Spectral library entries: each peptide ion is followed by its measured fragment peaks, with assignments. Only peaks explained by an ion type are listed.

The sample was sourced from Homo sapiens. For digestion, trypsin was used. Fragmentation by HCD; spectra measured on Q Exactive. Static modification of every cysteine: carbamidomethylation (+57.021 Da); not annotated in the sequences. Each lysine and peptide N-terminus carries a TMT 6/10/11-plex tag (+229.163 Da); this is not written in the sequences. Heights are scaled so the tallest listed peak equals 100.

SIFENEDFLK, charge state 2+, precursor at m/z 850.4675
120.0810;12 [imm F]
230.1703;100 [cleaved tag]
289.2075;11 [a1]
317.2024;34 [b1]
376.2759;62 [y1]
402.2922;18 [a2]
430.2866;27 [b2]
489.3593;17 [y2]
549.3597;9 [a3]
577.3570;19 [b3]
636.4285;39 [y3]
706.3983;23 [b4]
751.4564;13 [y4]
820.4420;5 [b5]
841.4607;13 [p-18^2+]
949.4827;9 [b6]
994.5408;11 [y6]
1064.5104;41 [b7]
1211.5806;18 [b8]
1270.6497;19 [y8]
1324.6652;10 [b9]
1383.7327;5 [y9]
P(correct): 99%